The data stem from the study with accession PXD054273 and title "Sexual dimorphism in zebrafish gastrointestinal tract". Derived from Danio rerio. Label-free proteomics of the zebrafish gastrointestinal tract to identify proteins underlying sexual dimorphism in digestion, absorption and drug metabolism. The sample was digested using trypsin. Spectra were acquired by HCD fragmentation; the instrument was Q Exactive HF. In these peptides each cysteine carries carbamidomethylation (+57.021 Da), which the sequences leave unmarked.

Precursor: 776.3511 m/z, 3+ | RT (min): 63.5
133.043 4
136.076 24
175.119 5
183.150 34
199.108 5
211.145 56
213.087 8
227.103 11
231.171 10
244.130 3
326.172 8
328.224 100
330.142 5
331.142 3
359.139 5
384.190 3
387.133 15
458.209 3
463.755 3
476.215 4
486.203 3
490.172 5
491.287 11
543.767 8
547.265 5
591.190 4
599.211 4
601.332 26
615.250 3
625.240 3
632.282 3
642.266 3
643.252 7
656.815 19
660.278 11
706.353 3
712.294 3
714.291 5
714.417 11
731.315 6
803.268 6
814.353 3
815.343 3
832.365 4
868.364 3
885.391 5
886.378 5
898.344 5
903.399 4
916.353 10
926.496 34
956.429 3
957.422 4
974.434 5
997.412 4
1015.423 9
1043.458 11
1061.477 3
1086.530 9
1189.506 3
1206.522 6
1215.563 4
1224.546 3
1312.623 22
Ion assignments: y1 175.12 | y5 601.33 | y6 714.42 | y8 926.50 | y8^2+ 463.76 | y9 1086.53 | y9^2+ 543.77 | y10 1215.56 | y11 1312.62 | y11^2+ 656.82 | y12^2+ 706.35 | b6 591.19 | b8 803.27 | b9 916.35 | b10 1015.42 | y4-17^2+ 244.13 | b9-18 898.34 | b10-18 997.41 | int(PDI) 326.17 | int(PEC) 387.13 | int(VPEC) 486.20 | int(PECPD) 599.21 | int(PECPDI) 712.29 | imm C(cam) 133.04
Top candidate: EDSGSDPDIVPECPDIPLTDR
Match confidence: very high, 99%
Alternative assignments: none
Chemical formula: C96H151N25O40S
Precursor mass error: +1.9 ppm
Cleavages seen: 10 of 20
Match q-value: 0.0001
Taxon: Danio rerio
Observed mass: 2326.031 Da